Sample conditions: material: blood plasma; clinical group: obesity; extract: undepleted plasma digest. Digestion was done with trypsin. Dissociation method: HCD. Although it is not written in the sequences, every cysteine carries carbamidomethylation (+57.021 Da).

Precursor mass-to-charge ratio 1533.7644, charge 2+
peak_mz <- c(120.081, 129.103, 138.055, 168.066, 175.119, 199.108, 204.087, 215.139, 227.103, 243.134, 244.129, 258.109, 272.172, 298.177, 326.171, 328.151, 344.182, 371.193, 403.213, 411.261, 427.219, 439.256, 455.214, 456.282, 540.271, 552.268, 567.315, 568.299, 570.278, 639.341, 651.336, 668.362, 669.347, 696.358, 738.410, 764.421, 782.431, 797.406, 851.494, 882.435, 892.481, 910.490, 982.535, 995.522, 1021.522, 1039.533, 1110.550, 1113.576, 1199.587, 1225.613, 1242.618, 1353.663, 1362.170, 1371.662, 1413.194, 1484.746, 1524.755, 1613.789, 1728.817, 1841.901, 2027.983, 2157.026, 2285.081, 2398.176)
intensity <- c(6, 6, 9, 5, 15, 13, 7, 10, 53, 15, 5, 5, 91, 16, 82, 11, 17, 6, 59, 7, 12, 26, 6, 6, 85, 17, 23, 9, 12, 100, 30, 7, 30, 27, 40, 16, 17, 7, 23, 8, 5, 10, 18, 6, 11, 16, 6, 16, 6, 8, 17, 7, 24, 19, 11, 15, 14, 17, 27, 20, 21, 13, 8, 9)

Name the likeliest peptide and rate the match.
ELTPEVLQEWLDELEEMMLVVHMPR
Conf.: 0.99

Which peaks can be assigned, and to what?
639.341 y5 | 272.172 y2 | 540.271 y4 | 326.171 b3-H2O | 403.213 y3 | 227.103 PE internal | 738.410 y6 | 651.336 b6-H2O | 669.347 b6 | 1728.817 y14 | 696.358 PEVLQE internal | 439.256 PEVL internal | 1362.170 y22 2+ | 851.494 y7 | 567.315 PEVLQ internal | 2027.983 y16 | 1841.901 y15 | 1371.662 y11 | 982.535 y8 | 344.182 b3 | 1242.618 y10 | 552.268 b5-H2O | 782.431 b7 | 1613.789 y13 | 1039.533 b9 | 764.421 b7-H2O | 1113.576 y9 | 243.134 b2 | 175.119 y1 | 1484.746 y12 | 1524.755 parent-H2O 2+ | 2157.026 y17 | 199.108 TP internal | 570.278 b5 | 427.219 TPEV internal | 1021.522 b9-H2O | 328.151 TPE internal | 910.490 b8 | 215.139 a2 | 2398.176 y19 | 2285.081 y18 | 1225.613 b10 | 1353.663 y11-H2O | 1199.587 y19 2+ | 371.193 LQE internal | 892.481 b8-H2O | 258.109 QE internal

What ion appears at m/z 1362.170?
m/z 1362.170 is labelled y22 2+, which refers to the last 22 residues (PEVLQEWLDELEEMMLVVHMPR), charge 2+.

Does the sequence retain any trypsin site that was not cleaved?
There are none.

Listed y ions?
y1, y2, y3, y4, y5, y6, y7, y8, y9, y10, y11, y12, y13, y14, y15, y16, y17, y18, y19 and y22.